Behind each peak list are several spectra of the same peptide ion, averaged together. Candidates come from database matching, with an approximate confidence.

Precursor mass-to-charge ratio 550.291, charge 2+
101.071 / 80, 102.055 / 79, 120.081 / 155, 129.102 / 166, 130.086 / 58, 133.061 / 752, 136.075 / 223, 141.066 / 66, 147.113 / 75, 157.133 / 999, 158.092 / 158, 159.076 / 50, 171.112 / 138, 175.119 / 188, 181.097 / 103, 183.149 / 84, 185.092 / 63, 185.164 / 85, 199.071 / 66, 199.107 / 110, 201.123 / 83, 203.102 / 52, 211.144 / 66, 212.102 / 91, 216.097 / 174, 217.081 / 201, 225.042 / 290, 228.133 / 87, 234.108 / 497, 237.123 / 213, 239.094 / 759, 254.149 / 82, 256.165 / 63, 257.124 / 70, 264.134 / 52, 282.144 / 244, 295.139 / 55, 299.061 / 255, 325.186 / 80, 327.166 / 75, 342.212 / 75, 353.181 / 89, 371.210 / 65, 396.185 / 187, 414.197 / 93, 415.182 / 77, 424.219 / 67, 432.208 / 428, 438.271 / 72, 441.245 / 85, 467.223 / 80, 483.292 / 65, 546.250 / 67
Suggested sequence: AINALANPTTN
Estimated confidence: 0.99
PTMs: none; Chemical formula: C46H78N14O17; Monoisotopic mass: 1098.5669 Da; Intensity explained: 51%; Source protein: Glutamine synthetase (glnA, P0A9C5); Position in protein: 308-318; Species: Escherichia coli
Peak assignments: y(1) at 133.06, a(2) at 157.13, internal PT-CO at 171.11, internal PT-H2O at 181.10, internal TT-H2O at 185.09, internal PT at 199.11, internal TT at 203.10, internal NP at 212.10, y(2)-H2O at 216.10, y(2)-NH3 at 217.08, internal IN at 228.13, y(2) at 234.11, internal ALA at 256.17, b(3)-NH3 at 282.14, b(4)-NH3 at 353.18, y(4)-H2O at 414.20, y(4)-NH3 at 415.18, y(4) at 432.21, b(5) at 483.29, y(5) at 546.25

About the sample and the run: Sample species: Escherichia coli. The experiment used HCD for fragmentation.